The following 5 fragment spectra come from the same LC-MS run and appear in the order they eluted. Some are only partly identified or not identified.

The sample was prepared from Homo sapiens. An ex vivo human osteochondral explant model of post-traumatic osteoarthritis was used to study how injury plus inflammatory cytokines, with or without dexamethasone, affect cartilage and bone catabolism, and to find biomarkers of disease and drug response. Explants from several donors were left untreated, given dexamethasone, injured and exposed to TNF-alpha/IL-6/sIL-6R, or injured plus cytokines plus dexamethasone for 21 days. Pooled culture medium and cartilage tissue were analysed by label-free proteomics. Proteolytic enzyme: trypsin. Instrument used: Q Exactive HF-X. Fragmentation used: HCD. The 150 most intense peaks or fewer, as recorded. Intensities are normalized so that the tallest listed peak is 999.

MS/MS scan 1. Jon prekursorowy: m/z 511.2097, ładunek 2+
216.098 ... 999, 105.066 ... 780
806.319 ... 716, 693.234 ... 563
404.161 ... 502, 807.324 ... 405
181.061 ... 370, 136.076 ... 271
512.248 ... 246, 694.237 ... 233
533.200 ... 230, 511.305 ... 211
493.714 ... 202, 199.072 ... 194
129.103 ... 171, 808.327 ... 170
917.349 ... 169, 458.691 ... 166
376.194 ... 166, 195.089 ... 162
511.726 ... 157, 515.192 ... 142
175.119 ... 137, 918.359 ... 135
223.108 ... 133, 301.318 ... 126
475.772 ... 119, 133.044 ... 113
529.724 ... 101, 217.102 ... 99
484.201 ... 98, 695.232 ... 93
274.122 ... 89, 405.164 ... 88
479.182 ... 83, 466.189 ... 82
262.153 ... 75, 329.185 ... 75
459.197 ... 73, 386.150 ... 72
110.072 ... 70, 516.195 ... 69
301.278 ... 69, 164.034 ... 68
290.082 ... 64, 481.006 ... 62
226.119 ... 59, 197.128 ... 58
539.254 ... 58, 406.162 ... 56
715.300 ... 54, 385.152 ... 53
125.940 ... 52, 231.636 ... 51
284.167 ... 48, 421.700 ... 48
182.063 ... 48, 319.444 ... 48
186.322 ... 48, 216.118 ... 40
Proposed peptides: {"SQLC[Carbamidomethyl]EC[Carbamidomethyl]D[Dehydrated]K": "90%"}
Precursor mass error: +4.3 ppm; Observed mass: 1020.405 Da
Peak annotations:
  129.103 y_1-18
  133.044 C(cam) immonium
  199.072 b_2-17
  216.098 b_2
  217.102 b_2 isotope
  226.119 y_2-18
  274.122 int. LC[Carbamidomethyl]
  290.082 int. C[Carbamidomethyl]E
  329.185 b_3
  386.150 y_3-18
  404.161 y_3
  405.164 y_3 isotope
  458.691 y_7-18(2+)
  459.197 y_7-18(2+) isotope
  515.192 y_4-18
  516.195 y_4-18 isotope
  533.200 y_4
  693.234 y_5
  694.237 y_5 isotope
  806.319 y_6
  807.324 y_6 isotope
  808.327 y_6 2nd isotope
  917.349 y_7-17
  918.359 y_7-17 isotope

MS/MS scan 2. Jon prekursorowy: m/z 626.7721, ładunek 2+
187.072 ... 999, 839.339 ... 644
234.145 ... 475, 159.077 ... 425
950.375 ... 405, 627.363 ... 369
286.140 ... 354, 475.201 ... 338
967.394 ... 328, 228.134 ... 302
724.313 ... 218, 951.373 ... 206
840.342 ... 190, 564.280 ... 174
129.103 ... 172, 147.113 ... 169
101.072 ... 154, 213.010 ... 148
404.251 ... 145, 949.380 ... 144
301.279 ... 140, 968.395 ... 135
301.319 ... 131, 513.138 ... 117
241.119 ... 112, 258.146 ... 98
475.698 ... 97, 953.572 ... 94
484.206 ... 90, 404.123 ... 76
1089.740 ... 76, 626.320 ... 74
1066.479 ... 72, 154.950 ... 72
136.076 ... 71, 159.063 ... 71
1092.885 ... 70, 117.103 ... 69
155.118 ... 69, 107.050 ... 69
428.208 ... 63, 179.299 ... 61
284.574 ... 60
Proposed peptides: {"DAVQN[Deamidated]C[Carbamidomethyl]C[Carbamidomethyl]GISK": "99%"}
Precursor mass error: +5.8 ppm; Observed mass: 1251.530 Da
Peak annotations:
  101.072 Q immonium
  129.103 y_1-18
  147.113 y_1
  159.077 a_2
  187.072 b_2
  228.134 int. VQ
  234.145 y_2
  258.146 a_3
  286.140 b_3
  404.123 int. QN[Deamidated]C[Carbamidomethyl]
  404.251 y_4
  475.201 y_8-18(2+)
  475.698 y_8-18(2+) isotope
  484.206 y_8(2+)
  564.280 y_5
  724.313 y_6
  839.339 y_7
  840.342 y_7 isotope
  949.380 y_8-18
  950.375 y_8-17
  951.373 y_8-17 isotope
  967.394 y_8
  968.395 y_8 isotope

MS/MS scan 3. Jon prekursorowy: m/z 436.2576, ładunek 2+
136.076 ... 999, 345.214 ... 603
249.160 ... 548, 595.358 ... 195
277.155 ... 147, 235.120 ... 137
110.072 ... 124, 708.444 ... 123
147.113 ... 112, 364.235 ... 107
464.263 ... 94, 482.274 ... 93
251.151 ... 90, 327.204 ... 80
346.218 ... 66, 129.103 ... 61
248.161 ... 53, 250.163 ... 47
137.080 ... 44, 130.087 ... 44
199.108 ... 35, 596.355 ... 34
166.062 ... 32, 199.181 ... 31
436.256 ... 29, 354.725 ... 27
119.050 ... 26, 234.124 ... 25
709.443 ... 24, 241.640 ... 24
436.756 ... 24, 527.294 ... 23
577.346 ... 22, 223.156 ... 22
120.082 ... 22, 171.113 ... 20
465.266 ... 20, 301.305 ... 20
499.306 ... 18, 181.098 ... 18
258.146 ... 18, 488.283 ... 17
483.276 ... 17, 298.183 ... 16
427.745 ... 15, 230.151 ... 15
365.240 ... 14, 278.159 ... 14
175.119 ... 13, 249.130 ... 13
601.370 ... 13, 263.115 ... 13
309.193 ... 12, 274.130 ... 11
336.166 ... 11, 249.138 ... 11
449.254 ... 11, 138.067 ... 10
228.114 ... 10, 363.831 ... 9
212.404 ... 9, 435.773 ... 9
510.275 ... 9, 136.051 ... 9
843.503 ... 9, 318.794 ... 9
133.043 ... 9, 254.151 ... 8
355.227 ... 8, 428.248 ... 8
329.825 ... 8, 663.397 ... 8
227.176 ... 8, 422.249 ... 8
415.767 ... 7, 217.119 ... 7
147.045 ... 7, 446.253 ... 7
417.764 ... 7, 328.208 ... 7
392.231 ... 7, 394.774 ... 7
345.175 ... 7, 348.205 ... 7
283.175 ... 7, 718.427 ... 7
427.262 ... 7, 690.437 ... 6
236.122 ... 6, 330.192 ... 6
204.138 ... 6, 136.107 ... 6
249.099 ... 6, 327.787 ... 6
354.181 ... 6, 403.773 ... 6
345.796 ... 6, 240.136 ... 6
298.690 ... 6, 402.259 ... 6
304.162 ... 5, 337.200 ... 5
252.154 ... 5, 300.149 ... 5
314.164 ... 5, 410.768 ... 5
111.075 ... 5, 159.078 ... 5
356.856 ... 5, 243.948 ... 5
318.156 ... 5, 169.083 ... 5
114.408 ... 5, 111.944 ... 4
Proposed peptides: {"YLIHPTK": "99%"}
Precursor mass error: +4.9 ppm; Observed mass: 870.501 Da; Cleavage: one end was not made by the enzyme
Peak annotations:
  110.072 H immonium
  111.075 H immonium isotope
  129.103 y_1-18
  130.087 y_1-17
  136.076 Y immonium
  137.080 Y immonium isotope
  147.113 y_1
  171.113 int. PT-28
  181.098 int. PT-18
  199.108 int. PT
  199.181 int. LI-28
  223.156 int. IH-28
  227.176 int. LI
  230.151 y_2-18
  235.120 int. HP
  236.122 int. HP isotope
  241.640 y_4(2+)
  248.161 y_2
  249.160 a_2
  250.163 a_2 isotope
  251.151 int. IH
  252.154 int. IH isotope
  277.155 b_2
  278.159 b_2 isotope
  298.183 y_5(2+)
  318.156 int. HPT-18
  327.204 y_3-18
  328.208 y_3-18 isotope
  336.166 int. HPT
  345.214 y_3
  346.218 y_3 isotope
  348.205 int. IHP
  354.725 y_6(2+)
  355.227 y_6(2+) isotope
  364.235 int. LIH
  365.240 int. LIH isotope
  427.745 p-17(2+)
  428.248 p-17(2+) isotope
  436.256 p(2+)
  436.756 p(2+) isotope
  449.254 int. IHPT
  464.263 y_4-18
  465.266 y_4-18 isotope
  482.274 y_4
  483.276 y_4 isotope
  499.306 a_4
  527.294 b_4
  577.346 y_5-18
  595.358 y_5
  690.437 y_6-18
  708.444 y_6
  709.443 y_6 isotope

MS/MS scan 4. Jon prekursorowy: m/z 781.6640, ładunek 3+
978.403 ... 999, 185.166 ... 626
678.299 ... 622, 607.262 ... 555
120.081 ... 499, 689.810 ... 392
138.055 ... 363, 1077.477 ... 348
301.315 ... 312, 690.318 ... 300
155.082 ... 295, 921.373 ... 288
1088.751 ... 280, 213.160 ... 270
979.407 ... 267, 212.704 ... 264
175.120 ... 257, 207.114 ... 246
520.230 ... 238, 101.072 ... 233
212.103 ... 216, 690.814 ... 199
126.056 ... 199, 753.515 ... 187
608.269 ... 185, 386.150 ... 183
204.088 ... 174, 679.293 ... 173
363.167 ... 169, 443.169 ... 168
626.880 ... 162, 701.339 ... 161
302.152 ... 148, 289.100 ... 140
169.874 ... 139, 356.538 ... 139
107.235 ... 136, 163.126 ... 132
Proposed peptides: {"SFQC[Carbamidomethyl]GPC[Carbamidomethyl]QPGFVGDQASGC[Carbamidomethyl]QR": "90%"}
Precursor mass error: +3.2 ppm; Observed mass: 2341.970 Da; Cleavage: one end was not made by the enzyme
Peak annotations:
  101.072 Q immonium
  120.081 F immonium
  155.082 int. GP
  175.120 y_1
  207.114 a_2
  302.152 int. PGF
  363.167 b_3
  386.150 int. PC[Carbamidomethyl]Q
  443.169 int. QC[Carbamidomethyl]GP
  520.230 y_4
  607.262 y_5
  608.269 y_5 isotope
  678.299 y_6
  689.810 y_13(2+)
  921.373 y_8
  978.403 y_9
  979.407 y_9 isotope
  1077.477 y_10

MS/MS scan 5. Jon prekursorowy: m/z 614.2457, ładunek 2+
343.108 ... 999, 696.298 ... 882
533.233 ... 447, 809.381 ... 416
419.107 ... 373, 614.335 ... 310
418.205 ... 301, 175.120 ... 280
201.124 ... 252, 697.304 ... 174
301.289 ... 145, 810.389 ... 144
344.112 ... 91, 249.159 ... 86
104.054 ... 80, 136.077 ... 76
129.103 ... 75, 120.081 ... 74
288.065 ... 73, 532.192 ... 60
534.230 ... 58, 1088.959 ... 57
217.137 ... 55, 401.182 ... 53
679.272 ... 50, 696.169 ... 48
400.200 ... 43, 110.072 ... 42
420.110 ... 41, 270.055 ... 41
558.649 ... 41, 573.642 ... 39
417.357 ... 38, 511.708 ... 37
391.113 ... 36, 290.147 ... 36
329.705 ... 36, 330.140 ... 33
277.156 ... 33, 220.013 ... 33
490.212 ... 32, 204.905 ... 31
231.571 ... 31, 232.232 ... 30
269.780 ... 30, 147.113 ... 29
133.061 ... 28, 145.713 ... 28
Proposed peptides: {"C[Pyro-carbamidomethyl]SGMLYDQDR": "70%"}
Observed mass: 1226.477 Da
Peak annotations:
  104.054 M immonium
  136.077 Y immonium
  175.120 y_1
  249.159 int. LY-28
  270.055 b_3-18
  277.156 int. LY
  288.065 b_3
  290.147 y_2
  391.113 a_4
  400.200 y_3-18
  401.182 y_3-17
  418.205 y_3
  419.107 b_4
  420.110 b_4 isotope
  532.192 b_5
  533.233 y_4
  679.272 y_5-17
  696.298 y_5
  697.304 y_5 isotope
  809.381 y_6
  810.389 y_6 isotope